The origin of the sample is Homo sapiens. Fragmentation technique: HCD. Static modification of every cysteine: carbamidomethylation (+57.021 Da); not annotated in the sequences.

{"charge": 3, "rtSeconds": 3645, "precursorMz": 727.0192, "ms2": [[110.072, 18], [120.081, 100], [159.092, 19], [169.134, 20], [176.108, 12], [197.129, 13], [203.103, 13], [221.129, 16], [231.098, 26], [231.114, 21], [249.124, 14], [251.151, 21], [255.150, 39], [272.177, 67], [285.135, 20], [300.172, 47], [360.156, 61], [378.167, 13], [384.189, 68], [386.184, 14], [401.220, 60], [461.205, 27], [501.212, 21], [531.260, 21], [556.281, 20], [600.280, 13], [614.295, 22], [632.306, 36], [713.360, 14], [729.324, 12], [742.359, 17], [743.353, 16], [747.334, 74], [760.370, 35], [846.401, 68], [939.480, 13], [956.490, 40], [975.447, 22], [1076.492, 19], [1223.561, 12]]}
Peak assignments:
384.189 → y3 +HLD
531.260 → y4 +F
632.306 → y5 +T
747.334 → y6 +D
846.401 → y7 +V
975.447 → y8 +E
1076.492 → y9 +T
1223.561 → y10 +F
300.172 → b2 +WL
401.220 → b3 +T
760.370 → b6 +PFD
956.490 → b8 +PV
614.295 → y5-H2O
729.324 → y6-H2O
742.359 → b6-H2O
272.177 → a2
169.134 → int PV-CO
197.129 → int PV
203.103 → int TE-CO
221.129 → int FT-CO
231.098 → int TE
231.114 → int FT-H2O
249.124 → int FT
251.151 → int HL
285.135 → int FH
360.156 → int PFD
378.167 → int FTE
386.184 → int TFH
461.205 → int TPFD
501.212 → int DTFH
556.281 → int PFDPV
110.072 → imm H
120.081 → imm F
159.092 → imm W
Proposed sequence: WLTPFDPVFTEVDTFHLD 99%
Protein's organism: Homo sapiens; Stretches of unproven order: W1-L2, P4-D6, P7-V8, H16-D18